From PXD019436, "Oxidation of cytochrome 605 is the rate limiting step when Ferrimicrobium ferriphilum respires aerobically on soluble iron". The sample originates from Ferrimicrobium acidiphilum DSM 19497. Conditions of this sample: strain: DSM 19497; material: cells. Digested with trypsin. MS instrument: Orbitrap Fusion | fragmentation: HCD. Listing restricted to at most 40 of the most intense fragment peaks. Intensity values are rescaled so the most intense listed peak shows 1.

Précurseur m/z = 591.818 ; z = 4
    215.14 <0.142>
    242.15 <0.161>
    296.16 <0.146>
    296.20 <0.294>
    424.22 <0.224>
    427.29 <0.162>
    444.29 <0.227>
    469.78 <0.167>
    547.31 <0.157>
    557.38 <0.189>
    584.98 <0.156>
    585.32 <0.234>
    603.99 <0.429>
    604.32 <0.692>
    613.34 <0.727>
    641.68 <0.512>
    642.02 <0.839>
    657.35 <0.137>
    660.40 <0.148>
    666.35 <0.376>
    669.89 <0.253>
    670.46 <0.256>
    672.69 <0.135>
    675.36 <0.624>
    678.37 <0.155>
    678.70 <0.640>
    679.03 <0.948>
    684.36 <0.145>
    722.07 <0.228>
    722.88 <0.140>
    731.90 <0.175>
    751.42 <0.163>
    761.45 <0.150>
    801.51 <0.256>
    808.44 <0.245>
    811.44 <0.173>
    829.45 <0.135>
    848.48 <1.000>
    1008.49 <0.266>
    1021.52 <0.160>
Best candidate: EALQLGHNYIGTEHMLLGLVR
Probability: 99%
Mods: none
Formula: C105H170N30O30S
From protein: ATP-dependent Clp protease ATP-binding subunit ClpC1 (clpC1, A0A0D8FUM5)
Location: 107-127
Residues whose order the peaks leave open: E1-A2, G11-E13, G18-R21
Assigned peaks:
- y4, 444.29
- y5, 557.38
- y6, 670.46
- y7, 801.51
- y8++, 469.78
- y11++, 613.34
- y12++, 669.89
- y13++, 751.42
- y14++, 808.44
- y15+++, 584.98
- y16+++, 603.99
- y17+++, 641.68
- y18+++, 684.36
- y19+++, 722.07
- y11-H2O++, 604.32
- b3-H2O, 296.16
- b4-H2O, 424.22
- b9-H2O, 1008.49
- int LQ, 242.15
- y15+++ 13C, 585.32
- y17+++ 13C, 642.02